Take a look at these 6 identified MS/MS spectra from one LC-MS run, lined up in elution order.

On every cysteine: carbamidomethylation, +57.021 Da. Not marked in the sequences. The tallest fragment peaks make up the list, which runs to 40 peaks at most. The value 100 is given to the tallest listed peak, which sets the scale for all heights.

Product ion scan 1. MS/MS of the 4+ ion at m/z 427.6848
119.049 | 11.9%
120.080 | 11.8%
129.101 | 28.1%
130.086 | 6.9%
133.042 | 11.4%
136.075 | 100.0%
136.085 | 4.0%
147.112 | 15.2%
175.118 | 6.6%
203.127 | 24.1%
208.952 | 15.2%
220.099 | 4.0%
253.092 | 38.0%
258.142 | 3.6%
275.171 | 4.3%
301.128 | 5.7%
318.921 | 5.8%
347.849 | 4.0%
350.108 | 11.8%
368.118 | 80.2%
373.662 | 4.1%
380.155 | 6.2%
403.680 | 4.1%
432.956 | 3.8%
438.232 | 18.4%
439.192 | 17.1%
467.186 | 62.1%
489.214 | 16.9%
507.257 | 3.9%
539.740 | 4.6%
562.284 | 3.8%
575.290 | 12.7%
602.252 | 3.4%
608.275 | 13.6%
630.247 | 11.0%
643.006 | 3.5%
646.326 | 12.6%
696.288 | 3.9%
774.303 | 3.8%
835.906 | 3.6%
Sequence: DHDVYTGNCAHYQK (99%)
Explained intensity: 77%
Assigned peaks:
| m/z | ion |
|---|---|
| 129.101 | y1-H2O |
| 130.086 | y1-NH3 |
| 133.042 | imm(C(cam)) |
| 136.075 | imm(Y) |
| 147.112 | y1 |
| 253.092 | b2 |
| 258.142 | y2-NH3 |
| 275.171 | y2 |
| 301.128 | int(HY) |
| 350.108 | b3-H2O |
| 368.118 | b3 |
| 403.680 | y6++ |
| 438.232 | y3 |
| 439.192 | a4 |
| 467.186 | b4 |
| 489.214 | y8++ |
| 539.740 | y9++ |
| 575.290 | y4 |
| 602.252 | a5 |
| 630.247 | b5 |
| 646.326 | y5 |

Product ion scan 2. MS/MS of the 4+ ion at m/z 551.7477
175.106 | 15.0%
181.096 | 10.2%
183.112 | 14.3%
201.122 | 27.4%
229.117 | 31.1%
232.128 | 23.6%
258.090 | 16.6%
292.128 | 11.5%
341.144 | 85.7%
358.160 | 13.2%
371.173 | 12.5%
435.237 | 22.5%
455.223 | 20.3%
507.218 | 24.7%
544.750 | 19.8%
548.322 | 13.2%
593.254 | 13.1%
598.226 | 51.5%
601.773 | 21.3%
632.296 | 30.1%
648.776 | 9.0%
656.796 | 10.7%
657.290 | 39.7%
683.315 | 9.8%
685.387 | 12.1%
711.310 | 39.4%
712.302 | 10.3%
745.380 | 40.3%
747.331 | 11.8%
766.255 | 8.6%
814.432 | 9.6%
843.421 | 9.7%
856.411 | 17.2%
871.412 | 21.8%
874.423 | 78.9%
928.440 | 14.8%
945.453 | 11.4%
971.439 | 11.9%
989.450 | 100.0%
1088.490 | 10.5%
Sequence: PGADPCLYQNGGCEHICKK (99%)
Explained intensity: 38%
Assigned peaks:
| m/z | ion |
|---|---|
| 341.144 | b4 |
| 371.173 | int(PCL) |
| 435.237 | y3 |
| 544.750 | y9++ |
| 548.322 | y4 |
| 593.254 | y10-NH3++ |
| 598.226 | b6 |
| 601.773 | y10++ |
| 656.796 | y11-H2O++ |
| 657.290 | y11-NH3++ |
| 683.315 | a7 |
| 711.310 | b7 |
| 747.331 | y12++ |
| 1088.490 | y9 |

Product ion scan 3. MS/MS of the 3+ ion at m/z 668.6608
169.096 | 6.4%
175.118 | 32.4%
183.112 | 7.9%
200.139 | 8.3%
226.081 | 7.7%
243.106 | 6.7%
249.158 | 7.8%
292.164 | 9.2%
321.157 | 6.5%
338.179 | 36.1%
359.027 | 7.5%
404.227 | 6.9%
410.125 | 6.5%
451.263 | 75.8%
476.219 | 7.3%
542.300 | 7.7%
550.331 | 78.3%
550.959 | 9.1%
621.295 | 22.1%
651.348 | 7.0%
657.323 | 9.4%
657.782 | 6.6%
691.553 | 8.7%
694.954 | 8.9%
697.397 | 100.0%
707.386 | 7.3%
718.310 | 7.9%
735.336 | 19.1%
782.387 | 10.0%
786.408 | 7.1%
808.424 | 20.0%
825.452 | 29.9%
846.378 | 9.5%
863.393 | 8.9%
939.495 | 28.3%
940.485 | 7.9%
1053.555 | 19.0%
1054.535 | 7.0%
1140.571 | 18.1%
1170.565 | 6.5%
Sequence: KYNSQNQSNNQFVLYR isolated at M+1 (90%)
Explained intensity: 72%
Assigned peaks:
| m/z | ion |
|---|---|
| 175.118 | y1 |
| 243.106 | int(QN) |
| 292.164 | b2 |
| 321.157 | y2-NH3 |
| 338.179 | y2 |
| 451.263 | y3 |
| 550.331 | y4 |
| 621.295 | b5 |
| 697.397 | y5 |
| 718.310 | b6-NH3 |
| 735.336 | b6 |
| 808.424 | y6-NH3 |
| 825.452 | y6 |
| 863.393 | b7 |
| 939.495 | y7 |
| 1140.571 | y9 |

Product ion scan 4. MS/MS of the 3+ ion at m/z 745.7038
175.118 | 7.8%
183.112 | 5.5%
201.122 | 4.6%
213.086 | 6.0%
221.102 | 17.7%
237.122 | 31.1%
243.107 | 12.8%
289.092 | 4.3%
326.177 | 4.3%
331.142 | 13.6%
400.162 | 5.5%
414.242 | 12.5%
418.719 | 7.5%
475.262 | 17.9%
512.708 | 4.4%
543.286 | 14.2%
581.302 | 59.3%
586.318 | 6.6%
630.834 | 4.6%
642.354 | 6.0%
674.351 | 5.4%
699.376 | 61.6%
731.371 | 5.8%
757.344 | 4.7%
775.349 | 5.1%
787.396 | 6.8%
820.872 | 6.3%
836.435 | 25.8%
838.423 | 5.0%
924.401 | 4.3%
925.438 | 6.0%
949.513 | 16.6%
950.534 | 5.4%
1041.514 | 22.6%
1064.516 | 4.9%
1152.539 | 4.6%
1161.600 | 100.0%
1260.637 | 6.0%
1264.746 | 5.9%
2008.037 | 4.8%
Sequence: LGCSLNQNSVPDIHGVEAPAR isolated at M+1 (90%)
Explained intensity: 73%
Assigned peaks:
| m/z | ion |
|---|---|
| 175.118 | y1 |
| 183.112 | int(SL-H2O) |
| 201.122 | int(SL) |
| 213.086 | int(PD) |
| 243.107 | int(NQ) |
| 326.177 | y3-NH3 |
| 331.142 | b3 |
| 400.162 | b4-H2O |
| 414.242 | y4 |
| 418.719 | y8++ |
| 475.262 | y9++ |
| 543.286 | y5 |
| 581.302 | y11++ |
| 630.834 | y12++ |
| 642.354 | y6 |
| 674.351 | y13++ |
| 699.376 | y7 |
| 731.371 | y14++ |
| 836.435 | y8 |
| 949.513 | y9 |
| 1152.539 | b11-H2O |
| 1161.600 | y11 |

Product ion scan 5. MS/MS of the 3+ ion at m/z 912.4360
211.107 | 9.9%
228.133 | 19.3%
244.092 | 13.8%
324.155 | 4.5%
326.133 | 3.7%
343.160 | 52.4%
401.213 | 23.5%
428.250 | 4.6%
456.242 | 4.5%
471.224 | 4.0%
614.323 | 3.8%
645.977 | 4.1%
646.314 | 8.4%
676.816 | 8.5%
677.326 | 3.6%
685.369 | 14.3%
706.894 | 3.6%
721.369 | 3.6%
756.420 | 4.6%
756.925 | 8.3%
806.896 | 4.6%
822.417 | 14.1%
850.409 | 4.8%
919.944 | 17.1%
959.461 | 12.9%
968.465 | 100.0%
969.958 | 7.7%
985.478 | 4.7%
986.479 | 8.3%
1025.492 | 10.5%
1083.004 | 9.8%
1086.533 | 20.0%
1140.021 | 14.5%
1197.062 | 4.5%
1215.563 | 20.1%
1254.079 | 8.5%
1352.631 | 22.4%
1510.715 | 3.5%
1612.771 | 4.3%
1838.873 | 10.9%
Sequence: VQDINDNPPEFLHETYHANVPER isolated at M+1 (90%)
Explained intensity: 89%
Assigned peaks:
| m/z | ion |
|---|---|
| 211.107 | b2-NH3 |
| 228.133 | b2 |
| 244.092 | int(QD) |
| 324.155 | int(PPE) |
| 326.133 | b3-NH3 |
| 343.160 | b3 |
| 401.213 | y3 |
| 428.250 | a4 |
| 456.242 | b4 |
| 471.224 | int(PPEF) |
| 614.323 | y5 |
| 676.816 | y11++ |
| 685.369 | y6 |
| 721.369 | int(PPEFLH) |
| 806.896 | y13++ |
| 822.417 | y7 |
| 919.944 | y15++ |
| 959.461 | y16-H2O++ |
| 968.465 | y16++ |
| 985.478 | y8 |
| 986.479 | y8 iso1 |
| 1025.492 | y17++ |
| 1083.004 | y18++ |
| 1086.533 | y9 |
| 1140.021 | y19++ |
| 1215.563 | y10 |
| 1254.079 | y21++ |
| 1352.631 | y11 |
| 1612.771 | y13 |
| 1838.873 | y15 |

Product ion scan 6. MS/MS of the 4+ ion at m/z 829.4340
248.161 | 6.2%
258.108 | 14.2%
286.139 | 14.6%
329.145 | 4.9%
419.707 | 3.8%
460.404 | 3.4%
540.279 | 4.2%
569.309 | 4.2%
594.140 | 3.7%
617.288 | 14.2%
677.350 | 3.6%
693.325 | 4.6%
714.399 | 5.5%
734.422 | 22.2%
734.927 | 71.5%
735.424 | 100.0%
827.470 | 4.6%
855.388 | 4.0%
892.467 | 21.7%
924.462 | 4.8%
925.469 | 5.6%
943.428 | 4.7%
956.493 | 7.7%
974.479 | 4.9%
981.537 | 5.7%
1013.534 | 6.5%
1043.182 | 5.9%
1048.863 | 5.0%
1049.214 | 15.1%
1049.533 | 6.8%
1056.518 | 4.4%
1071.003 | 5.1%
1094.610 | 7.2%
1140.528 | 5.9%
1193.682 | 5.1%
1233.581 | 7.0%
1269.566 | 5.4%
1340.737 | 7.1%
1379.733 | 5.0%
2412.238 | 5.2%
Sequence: AVDAALKKYNSQNQSNNQFVLYRITEATK (90%)
Explained intensity: 25%
Assigned peaks:
| m/z | ion |
|---|---|
| 248.161 | y2 |
| 258.108 | int(DAA) |
| 286.139 | b3 |
| 540.279 | b15+++ |
| 892.467 | y15++ |
| 925.469 | y23+++ |
| 956.493 | y16++ |
| 981.537 | y8 |
| 1013.534 | y17++ |
| 1048.863 | y27+++ |
| 1094.610 | y9 |
| 1193.682 | y10 |
| 1340.737 | y11 |

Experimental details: Taxon: Homo sapiens. Digestion was done with trypsin. Which fragmentation method? HCD.